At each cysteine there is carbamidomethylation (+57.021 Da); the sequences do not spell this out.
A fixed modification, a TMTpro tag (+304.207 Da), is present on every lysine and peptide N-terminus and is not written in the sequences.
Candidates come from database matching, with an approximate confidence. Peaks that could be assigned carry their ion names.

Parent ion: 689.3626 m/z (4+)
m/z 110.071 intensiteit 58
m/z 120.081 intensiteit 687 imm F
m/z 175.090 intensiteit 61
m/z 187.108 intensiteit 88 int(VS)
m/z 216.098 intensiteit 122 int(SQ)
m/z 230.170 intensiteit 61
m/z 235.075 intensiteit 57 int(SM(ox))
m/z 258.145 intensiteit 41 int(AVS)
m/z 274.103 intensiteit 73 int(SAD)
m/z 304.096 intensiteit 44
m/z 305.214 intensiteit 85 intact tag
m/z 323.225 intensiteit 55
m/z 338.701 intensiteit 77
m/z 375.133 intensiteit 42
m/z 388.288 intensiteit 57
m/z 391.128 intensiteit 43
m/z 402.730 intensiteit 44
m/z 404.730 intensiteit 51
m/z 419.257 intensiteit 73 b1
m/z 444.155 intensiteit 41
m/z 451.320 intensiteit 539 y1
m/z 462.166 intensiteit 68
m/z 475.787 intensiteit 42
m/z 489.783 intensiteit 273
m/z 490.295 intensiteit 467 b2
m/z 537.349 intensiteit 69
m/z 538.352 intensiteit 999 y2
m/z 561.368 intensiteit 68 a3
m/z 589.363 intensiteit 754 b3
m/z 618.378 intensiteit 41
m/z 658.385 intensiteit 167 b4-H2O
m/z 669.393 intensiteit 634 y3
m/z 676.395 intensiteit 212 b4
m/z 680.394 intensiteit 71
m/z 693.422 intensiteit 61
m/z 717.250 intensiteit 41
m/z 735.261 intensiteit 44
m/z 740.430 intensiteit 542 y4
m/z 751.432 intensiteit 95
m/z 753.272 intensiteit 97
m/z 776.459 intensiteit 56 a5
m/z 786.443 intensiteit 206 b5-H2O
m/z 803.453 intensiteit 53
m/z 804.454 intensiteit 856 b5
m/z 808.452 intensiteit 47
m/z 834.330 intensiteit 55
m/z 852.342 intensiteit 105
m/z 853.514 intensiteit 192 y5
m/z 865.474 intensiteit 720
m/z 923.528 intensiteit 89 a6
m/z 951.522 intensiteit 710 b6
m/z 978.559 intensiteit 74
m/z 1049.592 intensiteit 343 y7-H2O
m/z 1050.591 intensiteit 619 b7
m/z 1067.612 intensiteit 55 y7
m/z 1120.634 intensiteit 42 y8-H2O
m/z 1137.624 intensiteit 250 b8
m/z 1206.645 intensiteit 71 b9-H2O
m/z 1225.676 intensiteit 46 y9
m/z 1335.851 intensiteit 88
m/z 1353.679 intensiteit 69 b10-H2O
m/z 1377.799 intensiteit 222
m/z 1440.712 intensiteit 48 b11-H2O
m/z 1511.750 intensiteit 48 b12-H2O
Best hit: NAVSQFVSSM(ox)SASADVLAMSK - firm
Chemical formula: C105[13C]14H198N26[15N]4O39S2; Calculated mass: 2753.4225 Da; Precursor error: -0.4 ppm; Cleavages seen: 15 of 20; Source protein: Cytochrome b-c1 complex subunit Rieske, mitochondrial (Uqcrfs1, P20788); Location: 131-151; Protein's organism: Rattus norvegicus

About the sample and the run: Species: Rattus norvegicus. Recorded for this sample: material: hippocampus; time: aged (70 weeks old at start); tmt mix: ethanol gavage and water gavage rats; fraction: 18. The proteins underwent trypsin digestion. The measurements were made on Q Exactive HF.